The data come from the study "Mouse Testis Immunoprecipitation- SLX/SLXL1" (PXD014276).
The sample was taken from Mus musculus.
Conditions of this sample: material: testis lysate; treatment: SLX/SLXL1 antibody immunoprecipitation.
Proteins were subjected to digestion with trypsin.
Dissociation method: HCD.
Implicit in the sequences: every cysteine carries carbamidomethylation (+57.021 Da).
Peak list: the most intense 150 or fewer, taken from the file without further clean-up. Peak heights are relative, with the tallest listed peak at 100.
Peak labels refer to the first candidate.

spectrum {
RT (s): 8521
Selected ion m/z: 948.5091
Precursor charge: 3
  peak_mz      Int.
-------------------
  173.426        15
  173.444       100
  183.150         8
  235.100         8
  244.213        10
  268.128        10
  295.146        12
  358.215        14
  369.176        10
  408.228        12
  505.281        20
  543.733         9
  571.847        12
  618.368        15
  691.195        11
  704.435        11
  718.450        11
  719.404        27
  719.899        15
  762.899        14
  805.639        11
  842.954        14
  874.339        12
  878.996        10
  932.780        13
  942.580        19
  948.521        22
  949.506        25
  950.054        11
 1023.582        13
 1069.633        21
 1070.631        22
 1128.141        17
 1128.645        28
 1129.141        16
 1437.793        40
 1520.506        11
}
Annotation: 719.404 y14++; 719.899 y14++ isotope; 1069.633 y10; 1070.631 y10 isotope; 1128.141 y21++; 1128.645 y21++ isotope; 1129.141 y21++ 2nd isotope; 1437.793 y14
Likeliest peptide: ESSPSTPIFFILSPGVDPLKDVEALGK
Certainty: 60%
Neutral mass: 2842.505 Da